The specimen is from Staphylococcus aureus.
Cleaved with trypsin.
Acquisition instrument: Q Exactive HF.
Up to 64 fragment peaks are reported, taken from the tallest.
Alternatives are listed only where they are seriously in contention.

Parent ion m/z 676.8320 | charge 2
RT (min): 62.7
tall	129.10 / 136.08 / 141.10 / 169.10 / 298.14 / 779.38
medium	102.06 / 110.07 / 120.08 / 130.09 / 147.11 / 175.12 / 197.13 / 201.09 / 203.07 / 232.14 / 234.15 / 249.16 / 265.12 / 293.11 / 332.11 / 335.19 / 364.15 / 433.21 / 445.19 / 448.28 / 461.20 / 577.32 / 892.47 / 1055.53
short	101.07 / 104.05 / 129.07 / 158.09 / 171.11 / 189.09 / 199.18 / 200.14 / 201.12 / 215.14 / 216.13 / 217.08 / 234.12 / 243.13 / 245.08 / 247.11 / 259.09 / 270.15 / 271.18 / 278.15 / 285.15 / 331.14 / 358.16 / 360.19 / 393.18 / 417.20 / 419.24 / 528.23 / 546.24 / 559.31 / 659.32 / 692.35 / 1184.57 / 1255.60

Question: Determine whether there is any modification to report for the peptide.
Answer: The answer is no.

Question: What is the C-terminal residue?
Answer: Residue: lysine (K).

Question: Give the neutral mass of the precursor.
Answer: The expression (m/z − 1.00728) × 2 evaluates to 1351.649 Da.

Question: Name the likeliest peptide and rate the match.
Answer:
1) PAEYISDELTSK [0.99]

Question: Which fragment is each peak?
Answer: 147.11 y1 +K, 234.15 y2 +S, 335.19 y3 +T, 448.28 y4 +L, 577.32 y5 +E, 692.35 y6 +D, 779.38 y7 +S, 892.47 y8 +I, 1055.53 y9 +Y, 1184.57 y10 +E, 1255.60 y11 +A, 169.10 b2 +PA, 298.14 b3 +E, 461.20 b4 +Y, 129.10 y1-H2O, 130.09 y1-NH3, 216.13 y2-H2O, 559.31 y5-H2O, 141.10 a2, 270.15 a3, 433.21 a4, 189.09 internal TS, 197.13 internal LT-H2O, 201.09 internal AE, 201.12 internal IS, 203.07 internal SD, 215.14 internal LT, 217.08 internal DE-CO, 243.13 internal EL, 245.08 internal DE, 265.12 internal EY-CO, 293.11 internal EY, 332.11 internal SDE, 358.16 internal DEL, 364.15 internal AEY, 445.19 internal ISDE, 102.06 immonium E, 136.08 immonium Y

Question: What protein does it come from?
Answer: Single-stranded-DNA-specific exonuclease RecJ (recJ, A0A6B5TRV3), residues 13 to 24 (shared; other genes: 2).